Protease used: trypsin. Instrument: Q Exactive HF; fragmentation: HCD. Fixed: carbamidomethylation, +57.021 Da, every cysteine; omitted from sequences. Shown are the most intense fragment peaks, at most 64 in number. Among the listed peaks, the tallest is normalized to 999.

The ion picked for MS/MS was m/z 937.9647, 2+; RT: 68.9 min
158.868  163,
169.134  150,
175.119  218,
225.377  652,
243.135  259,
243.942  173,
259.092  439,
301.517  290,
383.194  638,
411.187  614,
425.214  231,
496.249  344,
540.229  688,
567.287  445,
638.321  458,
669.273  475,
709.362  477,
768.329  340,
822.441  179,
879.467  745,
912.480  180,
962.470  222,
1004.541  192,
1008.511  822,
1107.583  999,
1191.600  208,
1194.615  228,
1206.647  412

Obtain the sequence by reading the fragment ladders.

Precursor m/z 937.9647 at 2+ works out to 1873.915 Da neutral mass.

Beginning at water plus a proton (19.018), read the y ions from the C-terminus:
y1 175.119: +156.101 = R
y3 425.214: +250.095 = a gap (could be S + Y, in either order)
y4 496.249: +71.035 = A
y5 567.287: +71.038 = A
y6 638.321: +71.034 = A
y7 709.362: +71.041 = A
y8 822.441: +113.079 = L/I
y9 879.467: +57.026 = G
y10 1008.511: +129.044 = E
y11 1107.583: +99.072 = V
y12 1206.647: +99.064 = V
From the final y ion to the full peptide (MH+): 668.28 = an open gap

With a proton (1.007) as the starting point, the b ladder from the N-terminus reads:
b ion 411.187: +410.180 = an open gap
b ion 540.229: +129.042 = E
b ion 669.273: +129.044 = E

What the steps support is <gap 410.180>EEVVEGLAAAA<gap 250.095>R; they leave the rest open. L is written for L/I.

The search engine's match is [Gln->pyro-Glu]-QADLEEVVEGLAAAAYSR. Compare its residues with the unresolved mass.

410.180 Da is [Gln->pyro-Glu]-QADL, whose residues add up to 410.180.
250.095 Da is YS, whose residues add up to 250.095.
The peptide's calculated mass is 1873.906 Da.

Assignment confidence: 0.99
Peak identities:
y1+ 175.119
y3+ 425.214
y4+ 496.249
y5+ 567.287
y6+ 638.321
y7+ 709.362
y8+ 822.441
y9+ 879.467
y10+ 1008.511
y11+ 1107.583
y12+ 1206.647
b4+ 411.187
b5+ 540.229
b6+ 669.273
a4+ 383.194
int LE 243.135
int EE 259.092